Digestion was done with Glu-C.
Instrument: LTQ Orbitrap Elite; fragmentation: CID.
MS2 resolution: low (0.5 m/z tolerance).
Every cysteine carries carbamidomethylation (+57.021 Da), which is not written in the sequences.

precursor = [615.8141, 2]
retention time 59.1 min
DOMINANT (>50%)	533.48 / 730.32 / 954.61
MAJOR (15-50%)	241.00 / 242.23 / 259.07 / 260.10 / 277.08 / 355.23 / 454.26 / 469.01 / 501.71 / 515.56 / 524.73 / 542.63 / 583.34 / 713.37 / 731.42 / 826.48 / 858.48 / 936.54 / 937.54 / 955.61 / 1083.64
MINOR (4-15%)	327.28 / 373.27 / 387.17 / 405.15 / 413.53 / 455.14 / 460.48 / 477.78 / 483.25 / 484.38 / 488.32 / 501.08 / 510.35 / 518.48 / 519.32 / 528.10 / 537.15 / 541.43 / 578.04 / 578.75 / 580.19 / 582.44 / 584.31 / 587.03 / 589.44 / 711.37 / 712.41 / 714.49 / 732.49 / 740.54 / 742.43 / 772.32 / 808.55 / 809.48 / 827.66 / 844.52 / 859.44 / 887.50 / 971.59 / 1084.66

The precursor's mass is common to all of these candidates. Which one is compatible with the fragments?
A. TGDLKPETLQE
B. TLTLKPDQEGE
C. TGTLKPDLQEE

C: TGTLKPDLQEE. Matched b and y ions per candidate: 8 for A, 3 for B and 17 for C.

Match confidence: secure
Marked peaks: 259.07 (y2-H2O+), 260.10 (b3+), 277.08 (y2+), 355.23 (b4-H2O+), 373.27 (b4+), 387.17 (y3-H2O+), 405.15 (y3+), 483.25 (b5-H2O+), 484.38 (b5-NH3+), 542.63 (b10++), 713.37 (b7+), 714.49 (b7+ 13C), 730.32 (y6+), 731.42 (y6+ 13C), 808.55 (b8-H2O+), 826.48 (b8+), 827.66 (b8+ 13C), 858.48 (y7+), 859.44 (y7+ 13C), 936.54 (b9-H2O+), 954.61 (b9+), 955.61 (b9+ 13C), 971.59 (y8+), 1083.64 (b10+), 1084.66 (b10+ 13C)